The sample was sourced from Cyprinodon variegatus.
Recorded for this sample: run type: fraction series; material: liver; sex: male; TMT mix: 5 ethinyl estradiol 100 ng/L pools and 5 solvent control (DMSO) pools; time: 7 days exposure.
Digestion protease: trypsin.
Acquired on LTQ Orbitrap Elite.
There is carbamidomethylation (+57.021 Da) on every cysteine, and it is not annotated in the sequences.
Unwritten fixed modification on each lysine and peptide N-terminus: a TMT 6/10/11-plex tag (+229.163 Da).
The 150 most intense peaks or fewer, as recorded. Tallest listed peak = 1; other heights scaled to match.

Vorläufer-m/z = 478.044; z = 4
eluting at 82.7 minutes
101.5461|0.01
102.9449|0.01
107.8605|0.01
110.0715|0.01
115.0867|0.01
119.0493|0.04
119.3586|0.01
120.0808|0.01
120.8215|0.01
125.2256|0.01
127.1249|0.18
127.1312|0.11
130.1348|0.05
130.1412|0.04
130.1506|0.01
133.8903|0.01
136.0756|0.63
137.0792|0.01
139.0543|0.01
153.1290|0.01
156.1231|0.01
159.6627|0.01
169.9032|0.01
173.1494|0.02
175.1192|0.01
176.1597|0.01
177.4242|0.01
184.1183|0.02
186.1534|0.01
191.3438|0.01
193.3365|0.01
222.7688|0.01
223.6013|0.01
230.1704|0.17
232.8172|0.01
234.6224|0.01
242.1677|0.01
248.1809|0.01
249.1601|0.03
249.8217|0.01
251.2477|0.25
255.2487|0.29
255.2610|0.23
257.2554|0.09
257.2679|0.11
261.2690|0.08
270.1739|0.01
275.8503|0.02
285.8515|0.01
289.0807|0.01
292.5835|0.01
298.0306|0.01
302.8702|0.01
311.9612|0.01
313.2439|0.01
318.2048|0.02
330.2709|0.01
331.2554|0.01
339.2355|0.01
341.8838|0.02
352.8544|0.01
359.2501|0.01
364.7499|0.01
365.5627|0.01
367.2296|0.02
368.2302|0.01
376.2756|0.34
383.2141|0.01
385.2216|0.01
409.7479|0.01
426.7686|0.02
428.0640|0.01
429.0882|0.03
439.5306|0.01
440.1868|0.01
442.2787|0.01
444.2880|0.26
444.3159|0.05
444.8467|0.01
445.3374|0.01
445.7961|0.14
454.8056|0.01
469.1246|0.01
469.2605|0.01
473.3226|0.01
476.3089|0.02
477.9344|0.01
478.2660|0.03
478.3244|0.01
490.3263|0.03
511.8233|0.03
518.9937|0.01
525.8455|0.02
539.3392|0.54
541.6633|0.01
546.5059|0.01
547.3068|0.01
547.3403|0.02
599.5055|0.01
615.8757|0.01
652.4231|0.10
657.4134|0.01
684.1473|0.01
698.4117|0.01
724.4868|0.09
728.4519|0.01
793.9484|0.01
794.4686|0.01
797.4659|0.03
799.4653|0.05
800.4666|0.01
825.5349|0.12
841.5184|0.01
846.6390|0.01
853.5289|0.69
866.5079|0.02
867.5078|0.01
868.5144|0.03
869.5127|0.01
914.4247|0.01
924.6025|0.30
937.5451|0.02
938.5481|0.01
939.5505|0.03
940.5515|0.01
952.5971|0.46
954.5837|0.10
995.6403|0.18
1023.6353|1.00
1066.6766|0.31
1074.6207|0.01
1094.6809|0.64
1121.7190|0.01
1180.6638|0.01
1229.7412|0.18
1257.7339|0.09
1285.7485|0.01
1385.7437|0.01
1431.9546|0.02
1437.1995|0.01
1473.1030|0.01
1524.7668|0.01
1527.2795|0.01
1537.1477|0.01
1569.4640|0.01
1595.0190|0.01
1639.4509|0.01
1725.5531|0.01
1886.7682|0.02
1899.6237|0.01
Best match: HKEVAAYLYK
Confidence: 0.99
Runners-up: n/a
Mods: only the fixed ones | Elemental formula: C82[13C]12H148N17[15N]3O21 | Matched intensity: 70% | Bond coverage: 9 of 9 | Source protein: Alanine--glyoxylate aminotransferase (A0A3Q2FHK7)
Ion assignments: 110.0715 imm(H), 127.1249 reporter, 127.1312 reporter, 130.1348 reporter, 130.1412 reporter, 136.0756 imm(Y), 137.0792 imm(Y) 13C, 184.1183 b1++, 230.1704 tag ion, 242.1677 b2+++, 270.1739 y2++, 318.2048 b4+++, 339.2355 a1, 341.8838 b5+++, 359.2501 y1-NH3, 365.5627 b6+++, 367.2296 b1, 368.2302 b1 13C, 376.2756 y1, 539.3392 y2, 652.4231 y3, 657.4134 internal KEVA, 724.4868 b2, 825.5349 a3, 853.5289 b3, 924.6025 a4, 952.5971 b4, 995.6403 a5, 1023.6353 b5, 1066.6766 a6, 1094.6809 b6, 1229.7412 a7, 1257.7339 b7